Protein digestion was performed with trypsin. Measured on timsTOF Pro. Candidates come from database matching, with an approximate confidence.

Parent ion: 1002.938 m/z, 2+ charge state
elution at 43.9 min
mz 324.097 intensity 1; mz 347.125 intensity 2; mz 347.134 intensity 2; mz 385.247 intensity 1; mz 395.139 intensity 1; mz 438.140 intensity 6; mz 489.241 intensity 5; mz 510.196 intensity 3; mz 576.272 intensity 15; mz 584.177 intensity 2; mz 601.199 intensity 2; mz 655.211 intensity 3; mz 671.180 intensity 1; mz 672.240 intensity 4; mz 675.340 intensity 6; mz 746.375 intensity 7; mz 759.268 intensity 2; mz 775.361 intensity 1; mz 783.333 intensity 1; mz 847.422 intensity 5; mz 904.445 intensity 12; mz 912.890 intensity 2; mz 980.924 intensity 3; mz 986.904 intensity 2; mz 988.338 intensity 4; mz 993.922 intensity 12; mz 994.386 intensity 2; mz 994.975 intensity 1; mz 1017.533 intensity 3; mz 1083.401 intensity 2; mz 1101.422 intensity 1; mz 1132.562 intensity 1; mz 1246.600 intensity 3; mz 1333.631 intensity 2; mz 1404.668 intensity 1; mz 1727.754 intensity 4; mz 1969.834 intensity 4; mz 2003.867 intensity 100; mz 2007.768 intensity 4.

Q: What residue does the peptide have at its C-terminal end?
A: It is arginine (R).

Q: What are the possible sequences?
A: YNC(cam)YASNDLGTAVSNEAR - almost certain

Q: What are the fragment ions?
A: 489.241 y4; 576.272 y5; 675.340 y6; 746.375 y7; 847.422 y8; 904.445 y9; 1017.533 y10; 1132.562 y11; 1246.600 y12; 1333.631 y13; 1404.668 y14; 1727.754 y16; 438.140 b3; 601.199 b4; 672.240 b5; 759.268 b6; 988.338 b8; 1101.422 b9; 775.361 y15-H2O++; 912.890 y17-NH3++; 584.177 b4-NH3; 655.211 b5-NH3; 1083.401 b9-H2O; 993.922 precursor-H2O++; 395.139 int C(cam)YA

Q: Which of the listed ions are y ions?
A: y4, y5, y6, y7, y8, y9, y10, y11, y12, y13, y14 and y16.

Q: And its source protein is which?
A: Neural cell adhesion molecule L1 (LOC113041494, A0A6P6J6H8, Carassius auratus), residues 124 to 141 (other genes whose proteins hold it: 26).